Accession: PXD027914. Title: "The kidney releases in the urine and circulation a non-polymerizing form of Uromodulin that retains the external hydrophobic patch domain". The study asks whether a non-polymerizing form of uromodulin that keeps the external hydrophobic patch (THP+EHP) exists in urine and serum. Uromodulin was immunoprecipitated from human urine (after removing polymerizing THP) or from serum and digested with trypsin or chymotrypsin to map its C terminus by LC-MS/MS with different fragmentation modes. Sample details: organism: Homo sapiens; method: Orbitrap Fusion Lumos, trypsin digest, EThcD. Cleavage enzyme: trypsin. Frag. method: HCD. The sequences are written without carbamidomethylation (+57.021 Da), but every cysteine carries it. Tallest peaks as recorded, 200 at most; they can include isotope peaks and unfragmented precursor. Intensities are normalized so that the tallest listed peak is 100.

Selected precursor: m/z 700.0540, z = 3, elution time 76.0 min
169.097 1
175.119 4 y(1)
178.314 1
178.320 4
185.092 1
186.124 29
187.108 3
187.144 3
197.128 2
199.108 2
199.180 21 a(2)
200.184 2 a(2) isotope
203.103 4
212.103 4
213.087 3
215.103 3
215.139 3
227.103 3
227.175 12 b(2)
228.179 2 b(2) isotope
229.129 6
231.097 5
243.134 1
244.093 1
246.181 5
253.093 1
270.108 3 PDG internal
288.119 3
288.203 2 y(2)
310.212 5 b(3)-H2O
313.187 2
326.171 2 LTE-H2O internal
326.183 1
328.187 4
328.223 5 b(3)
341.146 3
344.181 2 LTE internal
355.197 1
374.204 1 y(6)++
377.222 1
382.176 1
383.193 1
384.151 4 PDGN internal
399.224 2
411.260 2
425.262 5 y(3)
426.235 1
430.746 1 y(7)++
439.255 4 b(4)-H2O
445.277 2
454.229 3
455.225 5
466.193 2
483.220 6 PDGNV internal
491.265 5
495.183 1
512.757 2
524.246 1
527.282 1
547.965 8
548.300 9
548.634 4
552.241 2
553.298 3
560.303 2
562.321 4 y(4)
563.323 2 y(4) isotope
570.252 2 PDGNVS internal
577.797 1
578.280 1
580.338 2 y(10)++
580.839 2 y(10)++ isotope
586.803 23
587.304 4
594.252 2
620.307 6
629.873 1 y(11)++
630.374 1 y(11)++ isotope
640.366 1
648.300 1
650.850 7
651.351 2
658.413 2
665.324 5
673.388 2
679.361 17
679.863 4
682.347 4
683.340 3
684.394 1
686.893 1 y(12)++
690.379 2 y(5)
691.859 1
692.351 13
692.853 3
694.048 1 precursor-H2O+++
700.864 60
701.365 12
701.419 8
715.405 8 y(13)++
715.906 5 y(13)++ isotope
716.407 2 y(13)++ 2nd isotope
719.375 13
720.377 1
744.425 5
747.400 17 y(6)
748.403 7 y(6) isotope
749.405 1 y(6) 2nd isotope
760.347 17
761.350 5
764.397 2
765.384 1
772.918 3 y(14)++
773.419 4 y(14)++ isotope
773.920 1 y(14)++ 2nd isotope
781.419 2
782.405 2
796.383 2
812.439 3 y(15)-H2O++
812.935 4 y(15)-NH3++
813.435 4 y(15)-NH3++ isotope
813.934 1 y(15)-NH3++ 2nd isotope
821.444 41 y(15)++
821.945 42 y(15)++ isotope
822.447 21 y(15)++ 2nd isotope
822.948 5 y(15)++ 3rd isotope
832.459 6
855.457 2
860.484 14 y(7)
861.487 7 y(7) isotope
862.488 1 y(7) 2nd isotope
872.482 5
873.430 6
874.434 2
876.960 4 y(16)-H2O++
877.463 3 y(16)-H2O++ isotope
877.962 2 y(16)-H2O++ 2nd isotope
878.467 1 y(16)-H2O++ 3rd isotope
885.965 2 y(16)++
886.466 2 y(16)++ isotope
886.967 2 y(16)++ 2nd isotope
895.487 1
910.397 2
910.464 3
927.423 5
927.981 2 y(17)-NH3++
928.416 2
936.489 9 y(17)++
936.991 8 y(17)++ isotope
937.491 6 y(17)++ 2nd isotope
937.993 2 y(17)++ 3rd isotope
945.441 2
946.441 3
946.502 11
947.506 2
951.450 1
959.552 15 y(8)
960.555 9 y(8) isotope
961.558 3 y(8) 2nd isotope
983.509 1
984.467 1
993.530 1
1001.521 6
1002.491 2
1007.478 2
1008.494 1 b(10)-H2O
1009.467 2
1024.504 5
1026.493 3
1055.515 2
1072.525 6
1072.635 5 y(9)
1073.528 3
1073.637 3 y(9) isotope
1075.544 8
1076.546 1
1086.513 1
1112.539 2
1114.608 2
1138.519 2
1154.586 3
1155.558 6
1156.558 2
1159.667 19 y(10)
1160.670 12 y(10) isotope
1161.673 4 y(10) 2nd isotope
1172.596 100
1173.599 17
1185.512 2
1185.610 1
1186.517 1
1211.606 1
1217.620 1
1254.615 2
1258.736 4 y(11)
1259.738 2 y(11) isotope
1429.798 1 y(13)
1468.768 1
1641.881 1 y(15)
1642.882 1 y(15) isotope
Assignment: LLTEPDGNVSIVLGQHHIR
Confidence: 0.99
Molecular formula: C92H152N28O28; Calculated monoisotopic mass: 2097.1331 Da; Share of listed intensity explained: 40%; Bonds covered: 17 of 18; Precursor neutral mass: 2097.140 Da